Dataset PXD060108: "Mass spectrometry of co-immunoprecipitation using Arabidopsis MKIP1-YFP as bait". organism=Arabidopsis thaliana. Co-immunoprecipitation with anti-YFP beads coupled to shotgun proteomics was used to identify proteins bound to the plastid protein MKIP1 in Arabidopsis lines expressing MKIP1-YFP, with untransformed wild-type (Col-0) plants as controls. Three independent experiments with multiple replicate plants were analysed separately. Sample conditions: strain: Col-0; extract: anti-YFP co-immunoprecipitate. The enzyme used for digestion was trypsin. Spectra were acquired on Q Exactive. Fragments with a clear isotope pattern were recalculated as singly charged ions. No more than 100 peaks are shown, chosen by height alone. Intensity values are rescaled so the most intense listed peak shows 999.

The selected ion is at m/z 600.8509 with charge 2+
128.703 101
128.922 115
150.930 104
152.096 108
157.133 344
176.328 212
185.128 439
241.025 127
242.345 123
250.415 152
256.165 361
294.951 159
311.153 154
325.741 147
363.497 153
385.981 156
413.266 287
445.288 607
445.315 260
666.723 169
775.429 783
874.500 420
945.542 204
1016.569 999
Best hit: ALAAVIQQASTK
How sure: very likely
Formula: C52H93N15O17
Monoisotopic mass: 1199.6874 Da
Error: -0.1 ppm
Observed mass: 1199.687 Da
Order not shown by the fragments: A1-L2, I6-K12
Fragment matches:
mz,ion
775.429,y7
874.500,y8
945.542,y9
1016.569,y10
185.128,b2
256.165,b3
157.133,a2